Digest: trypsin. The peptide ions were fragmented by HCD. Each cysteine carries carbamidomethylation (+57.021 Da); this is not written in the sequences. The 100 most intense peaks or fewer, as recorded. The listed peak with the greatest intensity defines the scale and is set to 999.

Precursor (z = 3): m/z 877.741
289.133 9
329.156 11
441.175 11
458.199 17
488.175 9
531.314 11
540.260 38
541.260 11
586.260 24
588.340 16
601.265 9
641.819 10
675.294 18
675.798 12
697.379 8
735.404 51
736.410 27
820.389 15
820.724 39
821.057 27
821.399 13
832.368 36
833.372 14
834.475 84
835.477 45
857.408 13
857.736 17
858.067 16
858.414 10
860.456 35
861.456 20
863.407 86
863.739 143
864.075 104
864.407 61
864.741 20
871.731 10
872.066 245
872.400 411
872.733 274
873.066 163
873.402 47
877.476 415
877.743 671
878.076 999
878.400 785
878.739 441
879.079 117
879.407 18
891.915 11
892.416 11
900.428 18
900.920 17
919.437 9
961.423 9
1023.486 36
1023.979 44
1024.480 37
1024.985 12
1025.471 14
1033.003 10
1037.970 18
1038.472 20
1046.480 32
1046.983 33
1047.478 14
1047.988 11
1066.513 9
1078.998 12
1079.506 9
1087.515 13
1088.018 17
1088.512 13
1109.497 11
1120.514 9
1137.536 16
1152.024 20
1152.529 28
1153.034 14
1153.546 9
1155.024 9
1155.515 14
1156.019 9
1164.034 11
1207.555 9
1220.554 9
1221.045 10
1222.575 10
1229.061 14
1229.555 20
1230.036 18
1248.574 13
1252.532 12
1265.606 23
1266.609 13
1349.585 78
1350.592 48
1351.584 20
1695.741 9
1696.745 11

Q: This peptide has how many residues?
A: It has 21 residues.

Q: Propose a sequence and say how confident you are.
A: [Carbamyl]-EREQPPRFAQPGSFEYEYAMR, probability 99%

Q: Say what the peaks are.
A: 540.26 [y4], 832.37 [y6], 961.42 [y7], 1252.53 [y10], 1349.59 [y11], 675.29 [y11^2+], 1695.74 [y14], 1023.49 [y17^2+], 1087.52 [y18^2+], 1152.02 [y19^2+], 820.39 [y20^3+], 329.16 [b2], 458.20 [b3], 586.26 [b4], 641.82 [b10^2+], 900.43 [b15^2+], 1046.48 [b17^2+], 1229.06 [b20^2+], 289.13 [y2-NH3], 1079.00 [y18-NH3^2+], 441.18 [b3-NH3], 919.44 [b7-NH3], 1066.51 [b8-NH3], 1137.54 [b9-NH3], 1265.61 [b10-NH3], 891.92 [b15-NH3^2+], 1037.97 [b17-NH3^2+], 1155.02 [b19-NH3^2+], 1220.55 [b20-NH3^2+], 871.73 [p-H2O^3+], 872.07 [p-NH3^3+], 877.74 [p^3+], 697.38 [int. PPRFAQ], 541.26 [y4 iso1], 675.80 [y11^2+ iso1], 820.72 [y20^3+ iso1], 821.06 [y20^3+ iso2], 821.40 [y20^3+ iso3], 833.37 [y6 iso1], 872.40 [p-NH3^3+ iso1], 872.73 [p-NH3^3+ iso2], 873.07 [p-NH3^3+ iso3], 878.08 [p^3+ iso1], 892.42 [b15-NH3^2+ iso1], 1023.98 [y17^2+ iso1], 1024.48 [y17^2+ iso2], 1024.99 [y17^2+ iso3], 1038.47 [b17-NH3^2+ iso1], 1046.98 [b17^2+ iso1], 1047.48 [b17^2+ iso2], 1047.99 [b17^2+ iso3], 1079.51 [y18-NH3^2+ iso1], 1088.02 [y18^2+ iso1], 1088.51 [y18^2+ iso2], 1152.53 [y19^2+ iso1], 1153.03 [y19^2+ iso2], 1153.55 [y19^2+ iso3], 1221.05 [b20-NH3^2+ iso1], 1229.56 [b20^2+ iso1], 1266.61 [b10-NH3 iso1], 1350.59 [y11 iso1], 1351.58 [y11 iso2], 1696.75 [y14 iso1]